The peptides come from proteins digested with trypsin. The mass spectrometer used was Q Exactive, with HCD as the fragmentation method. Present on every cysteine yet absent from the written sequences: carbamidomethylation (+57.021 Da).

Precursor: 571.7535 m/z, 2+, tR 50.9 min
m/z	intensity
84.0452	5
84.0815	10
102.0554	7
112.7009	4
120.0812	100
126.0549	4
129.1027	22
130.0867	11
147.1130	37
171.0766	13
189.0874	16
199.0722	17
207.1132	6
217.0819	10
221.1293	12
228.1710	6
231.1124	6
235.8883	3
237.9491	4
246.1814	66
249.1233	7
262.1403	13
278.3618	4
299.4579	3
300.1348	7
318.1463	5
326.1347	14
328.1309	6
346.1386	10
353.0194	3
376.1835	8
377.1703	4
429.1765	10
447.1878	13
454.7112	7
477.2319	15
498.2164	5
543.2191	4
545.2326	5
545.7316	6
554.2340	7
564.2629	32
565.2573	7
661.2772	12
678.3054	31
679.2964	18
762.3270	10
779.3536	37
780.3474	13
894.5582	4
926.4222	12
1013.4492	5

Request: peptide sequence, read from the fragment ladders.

The precursor at m/z 571.7535, charge 2+, has a neutral mass of 1141.492 Da.

Take water plus a proton (19.018) as the start and read the y series from the C-terminus:
y1 147.1130: +128.0952 = K
y2 262.1403: +115.0273 = D
y3 376.1835: +114.0432 = N
y4 477.2319: +101.0484 = T
y5 564.2629: +87.0310 = S
y6 678.3054: +114.0425 = N
y7 779.3536: +101.0482 = T
y8 926.4222: +147.0686 = F
y9 1013.4492: +87.0270 = S
Remaining mass between the last y ion and MH+: 129.05 = E

So the match is ESFTNSTNDK, and its mass works out to 1141.489 Da.

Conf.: confident
Fragment matches:
84.0452 imm. E-H2O
84.0815 imm. K-NH3
102.0554 a_1+
120.0812 imm. F
129.1027 y_1-H2O+
130.0867 y_1-NH3+
147.1130 y_1+
189.0874 a_2+
199.0722 b_2-H2O+
217.0819 b_2+
221.1293 internal FT-CO
231.1124 internal FT-H2O
249.1233 internal FT
262.1403 y_2+
346.1386 b_3-H2O+
376.1835 y_3+
447.1878 b_4-H2O+
454.7112 y_8-H2O++
477.2319 y_4+
564.2629 y_5+
661.2772 y_6-NH3+
678.3054 y_6+
762.3270 y_7-NH3+
779.3536 y_7+
926.4222 y_8+
1013.4492 y_9+